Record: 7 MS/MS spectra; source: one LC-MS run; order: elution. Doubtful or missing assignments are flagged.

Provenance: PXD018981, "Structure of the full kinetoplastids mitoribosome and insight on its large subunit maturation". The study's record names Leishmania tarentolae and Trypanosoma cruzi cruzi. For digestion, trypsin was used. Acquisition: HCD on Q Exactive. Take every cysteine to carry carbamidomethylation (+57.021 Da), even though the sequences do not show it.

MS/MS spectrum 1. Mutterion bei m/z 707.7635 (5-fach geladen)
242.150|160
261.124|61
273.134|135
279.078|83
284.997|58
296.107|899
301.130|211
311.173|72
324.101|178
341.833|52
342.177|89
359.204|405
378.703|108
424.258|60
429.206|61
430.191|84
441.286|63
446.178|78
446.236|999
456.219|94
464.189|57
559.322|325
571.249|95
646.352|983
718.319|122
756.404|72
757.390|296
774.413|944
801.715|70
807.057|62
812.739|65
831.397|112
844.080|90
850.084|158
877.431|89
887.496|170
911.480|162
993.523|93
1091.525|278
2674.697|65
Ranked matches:
- QLKAYGGTFSQSIGERVDHAASDQVLQSLSPSR with an M+2 precursor (confidence 90%)
Molecular formula: C151H242N46O52
Monoisotopic mass: 3531.7706 Da
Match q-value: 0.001
Explained peaks: 242.150 = b2; 342.177 = y3-NH3; 359.204 = y3; 378.703 = y7-H2O++; 424.258 = b4-NH3; 429.206 = y4-NH3; 430.191 = int(SDQV); 441.286 = b4; 446.236 = y4; 559.322 = y5; 646.352 = y6; 756.404 = y7-H2O; 757.390 = y7-NH3; 774.413 = y7; 807.057 = b23+++; 887.496 = y8

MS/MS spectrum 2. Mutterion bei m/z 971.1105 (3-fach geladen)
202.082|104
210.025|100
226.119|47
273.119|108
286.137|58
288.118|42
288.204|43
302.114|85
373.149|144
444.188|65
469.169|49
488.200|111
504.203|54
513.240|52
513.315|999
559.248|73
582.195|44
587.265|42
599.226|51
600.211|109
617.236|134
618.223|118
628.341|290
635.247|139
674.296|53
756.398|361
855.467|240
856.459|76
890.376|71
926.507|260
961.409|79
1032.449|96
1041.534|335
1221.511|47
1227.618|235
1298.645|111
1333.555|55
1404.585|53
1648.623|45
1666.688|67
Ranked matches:
- SNASGSMP(ox)STSDVSSEAAWDAVQDPQLR with an M+2 precursor (confidence 45%)
- SNASGSM(ox)PSTSDVSSEAAWDAVQDPQLR with an M+2 precursor (confidence 35%)
- SNASGSMPSTSDVSSEAAW(ox)DAVQDPQLR with an M+2 precursor (confidence 10%)
Explained peaks for the leading candidate: 202.082 = b2; 226.119 = int(PQ); 273.119 = b3; 286.137 = int(DAV); 288.118 = int(SEA); 288.204 = y2; 302.114 = int(WD); 373.149 = int(AWD); 444.188 = int(AAWD); 504.203 = b6; 513.315 = y4; 617.236 = b7-H2O; 618.223 = b7-NH3; 628.341 = y5; 635.247 = b7; 756.398 = y6; 855.467 = y7; 926.507 = y8; 1041.534 = y9; 1227.618 = y10; 1298.645 = y11

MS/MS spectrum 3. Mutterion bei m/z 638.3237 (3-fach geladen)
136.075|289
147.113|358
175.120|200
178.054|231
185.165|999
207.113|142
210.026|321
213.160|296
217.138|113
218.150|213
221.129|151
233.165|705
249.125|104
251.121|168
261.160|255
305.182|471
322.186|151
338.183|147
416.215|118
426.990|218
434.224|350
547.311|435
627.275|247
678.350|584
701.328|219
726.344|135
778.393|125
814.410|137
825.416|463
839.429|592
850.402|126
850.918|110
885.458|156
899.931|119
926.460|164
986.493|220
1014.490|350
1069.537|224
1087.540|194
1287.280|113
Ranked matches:
- IVERPEDFTFMLESAK with an M+1 precursor (confidence 99%)
Molecular formula: C86H134N20O27S
Monoisotopic mass: 1910.9448 Da
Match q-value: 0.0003
Explained peaks: 147.113 = y1; 185.165 = a2; 213.160 = b2; 218.150 = y2; 221.129 = int(FT-CO); 249.125 = int(FT); 305.182 = y3; 416.215 = y4-H2O; 434.224 = y4; 547.311 = y5; 678.350 = y6; 825.416 = y7; 839.429 = b7; 850.402 = y14++; 899.931 = y15++; 926.460 = y8; 986.493 = b8; 1069.537 = b9-H2O; 1087.540 = b9

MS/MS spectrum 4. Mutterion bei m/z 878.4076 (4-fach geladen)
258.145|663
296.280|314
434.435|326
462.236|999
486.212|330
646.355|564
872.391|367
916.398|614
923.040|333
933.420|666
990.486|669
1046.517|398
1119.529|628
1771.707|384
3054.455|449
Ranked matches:
- YNHALNYGIGEYDYNRGNYIETQDAIWEK with an M+1 precursor (confidence 85%)
- other (confidence 15%)
Molecular formula: C158H221N41O51
Monoisotopic mass: 3508.5960 Da
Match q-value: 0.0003
Explained peaks: 258.145 = y2-H2O; 462.236 = y3; 486.212 = b4; 646.355 = y5; 916.398 = b8-NH3; 933.420 = b8; 990.486 = y8; 1046.517 = b9; 1119.529 = y9

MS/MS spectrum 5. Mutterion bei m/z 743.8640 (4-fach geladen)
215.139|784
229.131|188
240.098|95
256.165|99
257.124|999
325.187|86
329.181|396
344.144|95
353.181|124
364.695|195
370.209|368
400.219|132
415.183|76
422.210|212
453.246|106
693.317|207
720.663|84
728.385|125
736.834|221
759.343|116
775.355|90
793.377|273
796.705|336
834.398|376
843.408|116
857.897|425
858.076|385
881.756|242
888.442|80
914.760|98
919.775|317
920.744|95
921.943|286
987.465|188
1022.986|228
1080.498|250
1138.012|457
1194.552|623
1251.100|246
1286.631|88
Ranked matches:
- TINAAILDDAMKELSPAQMDDRFSYR with an M+1 precursor (confidence 99%)
Molecular formula: C127H203N35O43S2
Monoisotopic mass: 2970.4215 Da
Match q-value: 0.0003
Explained peaks: 215.139 = b2; 256.165 = int(AAI); 257.124 = int(NAA); 329.181 = b3; 344.144 = int(LDD); 364.695 = y5++; 370.209 = int(INAA); 400.219 = b4; 415.183 = int(LDDA); 422.210 = y6++; 453.246 = b5-H2O; 693.317 = y11++; 720.663 = y18+++; 728.385 = y5; 736.834 = y12++; 793.377 = y13++; 796.705 = y20+++; 834.398 = y21+++; 843.408 = y6; 857.897 = y14++; 858.076 = y22+++; 881.756 = y23+++; 919.775 = y24+++; 921.943 = y15++; 987.465 = y16++; 1022.986 = y17++; 1080.498 = y18++; 1138.012 = y19++; 1194.552 = y20++; 1251.100 = y21++

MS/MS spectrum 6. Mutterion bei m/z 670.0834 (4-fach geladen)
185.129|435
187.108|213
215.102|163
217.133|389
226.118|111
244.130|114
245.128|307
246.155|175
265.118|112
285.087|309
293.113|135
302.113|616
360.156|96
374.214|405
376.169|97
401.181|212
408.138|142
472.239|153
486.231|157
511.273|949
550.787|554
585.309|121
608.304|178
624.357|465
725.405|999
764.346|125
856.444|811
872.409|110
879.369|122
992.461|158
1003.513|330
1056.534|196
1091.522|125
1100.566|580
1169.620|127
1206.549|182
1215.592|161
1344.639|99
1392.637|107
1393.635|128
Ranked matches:
- ALWDVIDKDLYEDPFMTIHQAR with an M+1 precursor (confidence 99%)
Molecular formula: C122H182N30O36S
Monoisotopic mass: 2675.3054 Da
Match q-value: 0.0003
Explained peaks: 185.129 = b2; 187.108 = int(DV-CO); 215.102 = int(DV); 217.133 = int(PF-CO); 244.130 = int(DK); 245.128 = int(PF); 246.155 = y2; 265.118 = int(YE-CO); 293.113 = int(YE); 302.113 = int(WD); 360.156 = int(DPF); 374.214 = y3; 376.169 = int(PFM); 401.181 = int(WDV); 408.138 = int(YED); 472.239 = int(IDKD); 486.231 = b4; 511.273 = y4; 550.787 = y9++; 608.304 = y10++; 624.357 = y5; 725.405 = y6; 856.444 = y7; 1003.513 = y8; 1056.534 = b9; 1100.566 = y9; 1169.620 = b10; 1215.592 = y10; 1344.639 = y11

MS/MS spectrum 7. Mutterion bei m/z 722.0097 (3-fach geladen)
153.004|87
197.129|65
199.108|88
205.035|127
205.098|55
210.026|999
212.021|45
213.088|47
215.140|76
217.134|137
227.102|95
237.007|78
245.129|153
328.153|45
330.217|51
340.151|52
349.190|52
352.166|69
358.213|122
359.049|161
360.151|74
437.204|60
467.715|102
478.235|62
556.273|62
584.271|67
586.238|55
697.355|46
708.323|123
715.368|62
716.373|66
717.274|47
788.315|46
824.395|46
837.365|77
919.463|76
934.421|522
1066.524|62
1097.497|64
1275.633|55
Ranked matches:
- ELDPFIFGFYPETEEMAK with an M+1 precursor (confidence 90%)
Molecular formula: C102H143N19O31S
Monoisotopic mass: 2161.9918 Da
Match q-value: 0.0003
Explained peaks: 215.140 = a2; 328.153 = int(PET); 340.151 = b3-H2O; 349.190 = y3; 352.166 = int(FGF); 358.213 = int(PFI); 437.204 = b4-H2O; 467.715 = y8++; 478.235 = y4; 584.271 = b5-H2O; 586.238 = int(PETEE); 697.355 = b6-H2O; 708.323 = y6; 715.368 = b6; 716.373 = b6 isotope; 717.274 = int(PETEEM); 837.365 = y7; 919.463 = b8; 934.421 = y8; 1066.524 = b9; 1097.497 = y9